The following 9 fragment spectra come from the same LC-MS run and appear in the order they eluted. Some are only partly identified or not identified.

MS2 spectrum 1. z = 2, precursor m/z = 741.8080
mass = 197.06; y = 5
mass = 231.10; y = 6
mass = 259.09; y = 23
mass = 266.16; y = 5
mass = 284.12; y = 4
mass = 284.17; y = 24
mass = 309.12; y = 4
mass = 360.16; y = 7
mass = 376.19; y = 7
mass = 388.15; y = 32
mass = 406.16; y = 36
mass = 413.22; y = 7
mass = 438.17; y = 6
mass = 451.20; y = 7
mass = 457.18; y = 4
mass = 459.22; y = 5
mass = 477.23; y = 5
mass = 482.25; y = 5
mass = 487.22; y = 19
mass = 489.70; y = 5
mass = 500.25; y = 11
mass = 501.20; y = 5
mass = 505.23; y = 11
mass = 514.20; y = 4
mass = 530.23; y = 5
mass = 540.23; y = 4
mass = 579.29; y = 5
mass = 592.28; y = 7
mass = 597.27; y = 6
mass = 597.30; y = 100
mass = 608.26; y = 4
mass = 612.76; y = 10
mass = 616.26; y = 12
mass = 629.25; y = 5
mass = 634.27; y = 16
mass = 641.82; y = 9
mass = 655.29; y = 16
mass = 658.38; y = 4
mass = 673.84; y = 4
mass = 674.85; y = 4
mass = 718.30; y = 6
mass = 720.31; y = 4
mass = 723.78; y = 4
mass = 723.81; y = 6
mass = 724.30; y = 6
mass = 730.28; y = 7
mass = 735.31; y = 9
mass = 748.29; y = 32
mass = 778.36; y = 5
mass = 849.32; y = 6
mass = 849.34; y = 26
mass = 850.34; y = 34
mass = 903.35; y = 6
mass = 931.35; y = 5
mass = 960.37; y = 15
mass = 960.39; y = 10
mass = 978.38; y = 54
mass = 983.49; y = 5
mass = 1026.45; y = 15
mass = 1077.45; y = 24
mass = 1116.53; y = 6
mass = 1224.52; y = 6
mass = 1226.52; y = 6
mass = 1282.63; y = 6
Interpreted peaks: 284.17: y2 +HK | 413.22: y3 +E | 500.25: y4 +S | 597.30: y5 +P | 748.29: y6 +C[Trioxidation] | 849.34: y7 +T | 978.38: y8 +E | 489.70: y8^2+ | 1077.45: y9 +V | 1224.52: y10 +F | 612.76: y10^2+ | 259.09: b2 +EE | 406.16: b3 +F | 505.23: b4 +V | 634.27: b5 +E | 735.31: b6 +T | 266.16: y2-H2O | 579.29: y5-H2O | 730.28: y6-H2O | 960.37: y8-H2O | 530.23: y9-H2O^2+ | 388.15: b3-H2O | 487.22: b4-H2O | 616.26: b5-H2O | 231.10: a2 | 477.23: a4 | 376.19: internal EFV
Suggested sequence: EEFVETC[Trioxidation]PSEHK - 0.90
Neutral mass: 1481.601 Da | Order not shown by the fragments: H11-K12

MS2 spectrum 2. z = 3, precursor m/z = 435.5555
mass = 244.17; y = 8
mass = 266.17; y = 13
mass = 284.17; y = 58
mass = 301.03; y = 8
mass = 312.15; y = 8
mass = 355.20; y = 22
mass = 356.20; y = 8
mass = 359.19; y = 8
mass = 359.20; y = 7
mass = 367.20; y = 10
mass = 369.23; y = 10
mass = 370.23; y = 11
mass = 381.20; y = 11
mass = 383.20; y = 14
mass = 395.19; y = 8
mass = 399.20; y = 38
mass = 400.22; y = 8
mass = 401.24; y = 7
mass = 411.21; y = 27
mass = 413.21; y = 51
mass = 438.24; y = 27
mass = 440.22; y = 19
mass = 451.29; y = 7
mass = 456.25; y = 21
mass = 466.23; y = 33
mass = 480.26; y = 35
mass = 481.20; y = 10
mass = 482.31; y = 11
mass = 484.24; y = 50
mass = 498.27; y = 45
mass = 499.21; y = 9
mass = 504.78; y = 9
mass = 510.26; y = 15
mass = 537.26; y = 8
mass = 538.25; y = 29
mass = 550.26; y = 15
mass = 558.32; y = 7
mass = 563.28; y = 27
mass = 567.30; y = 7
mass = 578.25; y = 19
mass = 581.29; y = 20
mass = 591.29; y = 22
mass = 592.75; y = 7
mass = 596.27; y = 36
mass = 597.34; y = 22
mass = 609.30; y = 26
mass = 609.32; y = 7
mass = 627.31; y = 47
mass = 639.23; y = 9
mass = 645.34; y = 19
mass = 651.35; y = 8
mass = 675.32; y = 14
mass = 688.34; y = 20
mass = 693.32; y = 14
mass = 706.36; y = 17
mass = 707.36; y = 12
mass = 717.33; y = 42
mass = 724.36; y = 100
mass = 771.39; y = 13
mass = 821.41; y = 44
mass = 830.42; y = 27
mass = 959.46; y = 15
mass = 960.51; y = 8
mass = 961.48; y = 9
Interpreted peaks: 284.17: y2 +HK | 399.20: y3 +D | 498.27: y4 +V | 627.31: y5 +E | 724.36: y6 +P | 821.41: y7 +P | 411.21: y7^2+ | 484.24: b5 | 581.29: b6 +P | 480.26: y4-H2O | 609.30: y5-H2O | 706.36: y6-H2O | 383.20: b4-H2O | 466.23: b5-H2O | 563.28: b6-H2O | 456.25: a5 | 413.21: internal DTLT[Dehydrated] | 481.20: internal EVDH | 538.25: internal PPEVD | 675.32: internal PPEVDH
Suggested sequence: ADTLT[Dehydrated]PPEVDHK - 0.40; or ADT[Dehydrated]LTPPEVDHK - 0.30; or AD[Dehydrated]TLTPPEVDHK - 0.20
Neutral mass: 1303.645 Da

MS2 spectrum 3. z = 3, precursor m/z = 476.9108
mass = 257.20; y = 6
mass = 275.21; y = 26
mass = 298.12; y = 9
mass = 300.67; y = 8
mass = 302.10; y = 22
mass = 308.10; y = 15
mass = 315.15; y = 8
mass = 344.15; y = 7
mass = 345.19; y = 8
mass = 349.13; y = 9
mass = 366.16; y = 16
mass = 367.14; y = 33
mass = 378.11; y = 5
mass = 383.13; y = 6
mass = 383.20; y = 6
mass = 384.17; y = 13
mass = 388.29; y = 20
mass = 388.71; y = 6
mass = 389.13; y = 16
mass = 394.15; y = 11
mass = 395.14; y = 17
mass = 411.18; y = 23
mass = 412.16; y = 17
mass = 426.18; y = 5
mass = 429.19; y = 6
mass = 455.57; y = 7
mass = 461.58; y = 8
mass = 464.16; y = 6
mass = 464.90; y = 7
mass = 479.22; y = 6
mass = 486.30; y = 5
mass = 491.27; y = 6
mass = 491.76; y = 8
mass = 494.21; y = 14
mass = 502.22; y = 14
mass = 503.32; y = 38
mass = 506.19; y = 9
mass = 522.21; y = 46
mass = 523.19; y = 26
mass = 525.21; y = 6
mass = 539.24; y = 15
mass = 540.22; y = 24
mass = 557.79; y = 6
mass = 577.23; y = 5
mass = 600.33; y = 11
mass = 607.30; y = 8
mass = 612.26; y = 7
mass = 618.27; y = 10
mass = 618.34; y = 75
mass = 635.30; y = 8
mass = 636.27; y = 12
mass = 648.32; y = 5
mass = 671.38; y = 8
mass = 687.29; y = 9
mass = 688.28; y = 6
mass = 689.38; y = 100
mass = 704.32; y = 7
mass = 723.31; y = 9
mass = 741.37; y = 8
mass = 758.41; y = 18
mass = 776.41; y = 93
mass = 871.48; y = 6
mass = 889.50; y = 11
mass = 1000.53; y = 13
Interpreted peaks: 275.21: y2 +KK | 388.29: y3 +L | 503.32: y4 +D | 618.34: y5 +D | 689.38: y6 +A | 345.19: y6^2+ | 776.41: y7 +S | 388.71: y7^2+ | 889.50: y8 +L | 412.16: b3 +N[Ammonia-loss]QW | 540.22: b4 +Q | 486.30: y4-NH3 | 600.33: y5-H2O | 300.67: y5-H2O^2+ | 671.38: y6-H2O | 758.41: y7-H2O | 871.48: y8-H2O | 1000.53: y9-NH3 | 394.15: b3-H2O | 395.14: b3-NH3 | 522.21: b4-H2O | 523.19: b4-NH3 | 635.30: b5-H2O | 636.27: b5-NH3 | 723.31: b6-NH3 | 384.17: a3 | 315.15: internal QW | 344.15: internal DDL | 389.13: internal SADD
Suggested sequence: N[Ammonia-loss]QWQLSADDLKK - 0.40; or NQ[Ammonia-loss]WQLSADDLKK - 0.25; or NQWQ[Ammonia-loss]LSADDLKK - 0.10
Neutral mass: 1427.711 Da

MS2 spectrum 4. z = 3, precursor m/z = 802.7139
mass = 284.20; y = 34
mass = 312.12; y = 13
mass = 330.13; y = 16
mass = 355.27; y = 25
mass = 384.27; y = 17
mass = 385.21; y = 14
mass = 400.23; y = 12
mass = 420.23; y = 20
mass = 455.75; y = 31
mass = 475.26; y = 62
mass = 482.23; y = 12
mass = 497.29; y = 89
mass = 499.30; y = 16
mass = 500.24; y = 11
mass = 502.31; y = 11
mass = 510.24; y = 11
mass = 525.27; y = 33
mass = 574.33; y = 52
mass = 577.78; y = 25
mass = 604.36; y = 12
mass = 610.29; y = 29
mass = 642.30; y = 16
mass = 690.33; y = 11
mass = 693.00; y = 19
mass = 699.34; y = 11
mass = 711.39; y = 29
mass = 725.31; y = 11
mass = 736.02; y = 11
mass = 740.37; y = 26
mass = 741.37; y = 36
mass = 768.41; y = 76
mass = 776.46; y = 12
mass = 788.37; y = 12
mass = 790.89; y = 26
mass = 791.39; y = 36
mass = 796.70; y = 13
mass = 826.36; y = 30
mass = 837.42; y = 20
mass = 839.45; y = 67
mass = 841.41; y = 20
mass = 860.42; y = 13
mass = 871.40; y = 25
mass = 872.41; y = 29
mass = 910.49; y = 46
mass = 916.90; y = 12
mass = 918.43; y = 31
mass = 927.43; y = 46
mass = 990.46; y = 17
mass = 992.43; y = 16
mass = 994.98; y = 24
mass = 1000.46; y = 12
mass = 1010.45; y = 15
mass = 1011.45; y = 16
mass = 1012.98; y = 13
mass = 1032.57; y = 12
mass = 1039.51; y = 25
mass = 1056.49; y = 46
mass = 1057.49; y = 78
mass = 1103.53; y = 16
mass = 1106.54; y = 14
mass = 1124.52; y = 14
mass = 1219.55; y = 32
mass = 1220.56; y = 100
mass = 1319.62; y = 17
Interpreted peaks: 475.26: y4 | 574.33: y5 +V | 711.39: y6 +H | 768.41: y7 +G | 839.45: y8 +A | 420.23: y8^2+ | 910.49: y9 +A | 455.75: y9^2+ | 577.78: y11^2+ +DE | 642.30: y12^2+ +E | 790.89: y15^2+ +PSL | 841.41: y16^2+ +T | 918.43: y18^2+ +GD[Dehydrated] | 693.00: y21^3+ +AGI | 1103.53: y22^2+ +E | 736.02: y22^3+ | 330.13: b3 +AEE | 725.31: b8 | 826.36: b9 +T | 1010.45: b11 +PS | 916.90: b19^2+ | 690.33: y13-NH3^2+ | 312.12: b3-H2O | 610.29: b7-H2O | 992.43: b11-H2O | 796.70: precursor-H2O^3+ | 791.39: y15^2+ isotope | 1011.45: b11 isotope
Suggested sequence: AEEAGIGD[Dehydrated]TPSLEDEAAGHVTQAR - 0.40; or AEE[Dehydrated]AGIGDTPSLEDEAAGHVTQAR - 0.30; or AE[Dehydrated]EAGIGDTPSLEDEAAGHVTQAR - 0.05
Neutral mass: 2405.120 Da

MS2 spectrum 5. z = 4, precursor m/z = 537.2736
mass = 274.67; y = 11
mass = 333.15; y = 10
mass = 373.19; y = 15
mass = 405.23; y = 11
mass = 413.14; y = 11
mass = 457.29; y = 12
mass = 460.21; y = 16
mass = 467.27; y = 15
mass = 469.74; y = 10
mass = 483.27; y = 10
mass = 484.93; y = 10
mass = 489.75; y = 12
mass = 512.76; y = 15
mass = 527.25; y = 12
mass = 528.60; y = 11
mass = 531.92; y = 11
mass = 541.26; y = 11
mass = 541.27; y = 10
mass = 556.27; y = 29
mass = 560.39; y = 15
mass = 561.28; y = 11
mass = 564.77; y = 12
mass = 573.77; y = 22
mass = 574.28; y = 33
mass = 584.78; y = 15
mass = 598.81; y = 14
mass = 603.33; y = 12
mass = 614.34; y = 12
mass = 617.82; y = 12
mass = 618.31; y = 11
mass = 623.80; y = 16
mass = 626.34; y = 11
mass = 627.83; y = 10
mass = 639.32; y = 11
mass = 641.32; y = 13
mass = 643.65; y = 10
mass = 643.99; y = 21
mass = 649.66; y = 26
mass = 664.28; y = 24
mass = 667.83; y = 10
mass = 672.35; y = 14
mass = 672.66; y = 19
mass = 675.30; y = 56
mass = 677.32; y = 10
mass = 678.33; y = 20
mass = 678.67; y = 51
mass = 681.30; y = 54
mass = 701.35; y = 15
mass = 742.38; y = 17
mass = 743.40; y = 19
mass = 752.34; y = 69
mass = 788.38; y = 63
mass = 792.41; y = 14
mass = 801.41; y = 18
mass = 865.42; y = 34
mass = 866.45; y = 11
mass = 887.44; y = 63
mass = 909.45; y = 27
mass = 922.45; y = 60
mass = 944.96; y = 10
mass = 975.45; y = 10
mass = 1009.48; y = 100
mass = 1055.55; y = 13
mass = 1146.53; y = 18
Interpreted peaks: 681.30: y5 | 752.34: y6 +A | 865.42: y7 +L | 922.45: y8 +G | 1009.48: y9 +S | 1146.53: y10 +H | 573.77: y10^2+ | 801.41: y14^2+ | 909.45: y16^2+ +SE | 944.96: y17^2+ +A | 678.33: y19^3+ +SG | 788.38: b8 | 641.32: b13^2+ | 664.28: y5-NH3 | 564.77: y10-H2O^2+ | 792.41: y14-H2O^2+
Suggested sequence: ISGASEKDIVHSGLAYT[Dehydrated]MER - 0.55; or ISGASEKDIVHSGLAYTME[Dehydrated]R - 0.30
Neutral mass: 2145.065 Da

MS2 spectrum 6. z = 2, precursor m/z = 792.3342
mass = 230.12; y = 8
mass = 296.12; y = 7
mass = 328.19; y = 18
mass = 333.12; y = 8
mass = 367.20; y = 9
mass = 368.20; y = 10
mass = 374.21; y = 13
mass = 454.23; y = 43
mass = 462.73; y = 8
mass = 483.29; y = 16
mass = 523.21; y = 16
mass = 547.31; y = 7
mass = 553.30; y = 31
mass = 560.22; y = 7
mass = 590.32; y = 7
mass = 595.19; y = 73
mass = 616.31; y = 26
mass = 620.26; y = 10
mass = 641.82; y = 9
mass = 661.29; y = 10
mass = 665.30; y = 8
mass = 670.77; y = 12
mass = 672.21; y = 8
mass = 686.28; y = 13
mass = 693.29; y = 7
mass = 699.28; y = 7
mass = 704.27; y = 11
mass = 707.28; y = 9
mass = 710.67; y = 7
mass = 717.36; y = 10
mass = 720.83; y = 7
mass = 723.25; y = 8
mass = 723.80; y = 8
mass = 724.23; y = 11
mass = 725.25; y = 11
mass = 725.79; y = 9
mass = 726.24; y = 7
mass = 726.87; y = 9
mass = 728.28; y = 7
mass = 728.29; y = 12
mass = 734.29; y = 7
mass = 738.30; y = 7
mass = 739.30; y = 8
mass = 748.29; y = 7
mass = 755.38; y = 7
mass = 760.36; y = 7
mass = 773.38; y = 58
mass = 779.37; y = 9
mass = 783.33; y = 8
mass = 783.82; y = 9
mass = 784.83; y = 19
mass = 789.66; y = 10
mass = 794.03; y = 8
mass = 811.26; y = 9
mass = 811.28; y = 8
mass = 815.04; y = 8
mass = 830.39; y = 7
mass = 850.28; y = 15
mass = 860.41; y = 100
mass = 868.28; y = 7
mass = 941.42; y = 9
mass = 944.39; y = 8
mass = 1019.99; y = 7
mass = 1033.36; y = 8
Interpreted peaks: 367.20: y3 +GYK | 454.23: y4 +S | 553.30: y5 +V | 773.38: y7 +GY | 860.41: y8 +S | 328.19: b3 +VDL | 595.19: b5 +VD[Cation:Fe] | 724.23: b6 +E | 811.26: b7 +S | 868.28: b8 +G | 755.38: y7-H2O | 734.29: y13-NH3^2+ | 850.28: b8-H2O | 783.33: precursor-H2O^2+ | 783.82: precursor-NH3^2+
Suggested sequence: VDLVDESGYVSGYK with an iron(III) ion in place of three protons (+52.911 Da) (unlocalised) - 0.90
Neutral mass: 1582.654 Da

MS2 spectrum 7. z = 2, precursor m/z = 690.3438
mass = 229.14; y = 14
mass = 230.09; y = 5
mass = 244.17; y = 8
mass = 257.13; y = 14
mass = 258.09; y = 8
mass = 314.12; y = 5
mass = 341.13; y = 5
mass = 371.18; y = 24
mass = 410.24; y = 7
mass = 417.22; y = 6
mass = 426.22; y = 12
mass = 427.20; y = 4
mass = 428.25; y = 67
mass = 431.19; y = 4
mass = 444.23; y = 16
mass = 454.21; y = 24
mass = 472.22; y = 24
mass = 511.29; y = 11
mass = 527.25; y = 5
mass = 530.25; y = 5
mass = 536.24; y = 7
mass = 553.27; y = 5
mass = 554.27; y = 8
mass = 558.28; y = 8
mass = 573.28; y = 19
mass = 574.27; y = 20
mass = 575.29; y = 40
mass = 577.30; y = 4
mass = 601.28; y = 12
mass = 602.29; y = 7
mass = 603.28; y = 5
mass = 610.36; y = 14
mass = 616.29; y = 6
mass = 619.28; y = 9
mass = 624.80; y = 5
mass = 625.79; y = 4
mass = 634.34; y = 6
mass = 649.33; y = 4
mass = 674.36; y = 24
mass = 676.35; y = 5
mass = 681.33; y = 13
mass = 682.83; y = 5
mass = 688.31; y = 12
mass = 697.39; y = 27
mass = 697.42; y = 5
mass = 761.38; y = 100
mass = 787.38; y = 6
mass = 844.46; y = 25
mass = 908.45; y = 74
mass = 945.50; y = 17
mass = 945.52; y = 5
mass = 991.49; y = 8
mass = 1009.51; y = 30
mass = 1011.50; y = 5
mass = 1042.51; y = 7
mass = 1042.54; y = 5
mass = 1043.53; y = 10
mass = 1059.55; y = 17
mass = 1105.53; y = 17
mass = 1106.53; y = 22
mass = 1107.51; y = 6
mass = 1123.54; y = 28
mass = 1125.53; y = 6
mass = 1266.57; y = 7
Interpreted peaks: 244.17: y2 +PK | 428.25: y4 +PS | 575.29: y5 +M[Oxidation] | 674.36: y6 +V | 761.38: y7 +S | 908.45: y8 +F | 472.22: b4 | 619.28: b5 +F | 410.24: y4-H2O | 610.36: y6-CH4SO | 697.39: y7-CH4SO | 844.46: y8-CH4SO | 454.21: b4-H2O | 601.28: b5-H2O | 688.31: b6-H2O | 787.38: b7-H2O | 444.23: a4 | 681.33: precursor-H2O^2+ | 431.19: internal SVM[Oxidation]P
Suggested sequence: [Delta:H(2)C(2)]-IMNSFSVM[Oxidation]PSPK - 0.85
Neutral mass: 1378.673 Da | Order not shown by the fragments: I1-S4, P9-S10, P11-K12

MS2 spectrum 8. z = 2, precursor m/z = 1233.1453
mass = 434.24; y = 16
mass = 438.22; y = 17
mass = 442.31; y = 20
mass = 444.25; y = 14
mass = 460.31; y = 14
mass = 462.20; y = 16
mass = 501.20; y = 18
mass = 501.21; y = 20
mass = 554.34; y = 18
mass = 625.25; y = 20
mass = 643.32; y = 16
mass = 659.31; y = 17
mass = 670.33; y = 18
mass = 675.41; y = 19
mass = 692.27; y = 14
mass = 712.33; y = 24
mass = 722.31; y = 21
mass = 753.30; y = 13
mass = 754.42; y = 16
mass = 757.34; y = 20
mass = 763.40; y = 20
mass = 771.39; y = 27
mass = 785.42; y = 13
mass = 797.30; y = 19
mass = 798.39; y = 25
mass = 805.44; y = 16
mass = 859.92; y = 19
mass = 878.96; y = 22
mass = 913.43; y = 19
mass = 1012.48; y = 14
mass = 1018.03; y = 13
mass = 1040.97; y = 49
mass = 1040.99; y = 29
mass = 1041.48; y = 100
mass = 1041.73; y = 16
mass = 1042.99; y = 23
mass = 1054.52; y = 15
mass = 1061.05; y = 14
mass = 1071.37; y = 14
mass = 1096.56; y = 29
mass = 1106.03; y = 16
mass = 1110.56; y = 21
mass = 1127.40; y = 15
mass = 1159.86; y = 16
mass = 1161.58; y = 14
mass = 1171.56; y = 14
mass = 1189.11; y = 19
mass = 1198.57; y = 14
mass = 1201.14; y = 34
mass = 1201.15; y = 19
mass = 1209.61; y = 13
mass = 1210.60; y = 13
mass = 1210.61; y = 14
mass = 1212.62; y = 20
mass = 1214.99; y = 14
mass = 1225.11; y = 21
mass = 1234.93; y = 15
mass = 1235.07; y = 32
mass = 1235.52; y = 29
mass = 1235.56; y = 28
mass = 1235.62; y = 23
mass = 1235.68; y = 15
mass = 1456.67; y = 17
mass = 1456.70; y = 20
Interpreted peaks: 460.31: y4 | 675.41: y6 +TN | 1209.61: y11 | 771.39: b6 | 442.31: y4-H2O | 1012.48: b9-H2O | 1210.61: y11 isotope
Suggested sequence: K[Formyl]NQMQIASTLLNYGAETNIVTK - 0.35
Neutral mass: 2464.276 Da

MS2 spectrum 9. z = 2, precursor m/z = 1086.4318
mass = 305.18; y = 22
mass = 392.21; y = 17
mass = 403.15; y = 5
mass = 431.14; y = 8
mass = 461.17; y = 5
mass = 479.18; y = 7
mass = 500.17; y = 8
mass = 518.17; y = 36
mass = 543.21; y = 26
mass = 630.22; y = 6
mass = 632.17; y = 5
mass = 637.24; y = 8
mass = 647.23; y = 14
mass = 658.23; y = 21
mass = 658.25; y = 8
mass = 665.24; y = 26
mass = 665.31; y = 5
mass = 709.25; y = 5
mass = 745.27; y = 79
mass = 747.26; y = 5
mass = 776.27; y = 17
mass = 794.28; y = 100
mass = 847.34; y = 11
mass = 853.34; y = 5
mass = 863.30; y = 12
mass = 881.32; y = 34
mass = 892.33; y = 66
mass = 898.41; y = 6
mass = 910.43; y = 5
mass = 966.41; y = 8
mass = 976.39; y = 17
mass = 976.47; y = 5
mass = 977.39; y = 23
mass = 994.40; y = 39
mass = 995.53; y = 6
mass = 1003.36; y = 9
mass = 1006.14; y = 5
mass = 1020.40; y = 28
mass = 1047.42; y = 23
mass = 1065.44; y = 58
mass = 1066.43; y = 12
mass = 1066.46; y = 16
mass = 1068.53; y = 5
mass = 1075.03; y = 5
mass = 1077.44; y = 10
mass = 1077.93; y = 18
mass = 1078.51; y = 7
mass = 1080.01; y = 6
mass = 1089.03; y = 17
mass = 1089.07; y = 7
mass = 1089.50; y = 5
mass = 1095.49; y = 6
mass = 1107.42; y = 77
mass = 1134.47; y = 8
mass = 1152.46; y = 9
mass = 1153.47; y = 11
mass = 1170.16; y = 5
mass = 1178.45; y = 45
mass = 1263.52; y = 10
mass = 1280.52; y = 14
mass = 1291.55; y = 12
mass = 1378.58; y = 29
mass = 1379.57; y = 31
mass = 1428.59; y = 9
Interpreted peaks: 305.18: y3 +SAK | 392.21: y4 +S | 543.21: y5 +C[Trioxidation] | 658.23: y6 +D | 745.27: y7 +S | 892.33: y8 +F | 1020.40: y9 +Q | 1107.42: y10 +S | 1178.45: y11 +A | 1291.55: y12 +L | 1378.58: y13 +S | 403.15: b4 | 518.17: b5 +D | 665.24: b6 +F | 794.28: b7 +E | 881.32: b8 +S | 994.40: b9 +L | 1065.44: b10 +A | 1152.46: b11 +S | 1280.52: b12 +Q | 1003.36: y9-NH3 | 500.17: b5-H2O | 647.23: b6-H2O | 776.27: b7-H2O | 863.30: b8-H2O | 976.39: b9-H2O | 1047.42: b10-H2O | 1134.47: b11-H2O | 1263.52: b12-NH3 | 637.24: a6 | 966.41: a9 | 1077.44: precursor-H2O^2+ | 1077.93: precursor-NH3^2+ | 1153.47: b11 isotope | 1379.57: y13 isotope
Suggested sequence: SGEEDFESLASQFSDC[Trioxidation]SSAK - 0.90
Neutral mass: 2170.849 Da | Order not shown by the fragments: S1-E4, S18-K20

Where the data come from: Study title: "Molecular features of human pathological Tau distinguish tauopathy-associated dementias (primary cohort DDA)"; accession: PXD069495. The sample was sourced from Homo sapiens. Sample details: material: cerebral cortex; clinical group: chronic traumatic encephalopathy; extract: sarkosyl-insoluble fraction. Peptides were produced with trypsin as the protease. The measurements were made on timsTOF Pro.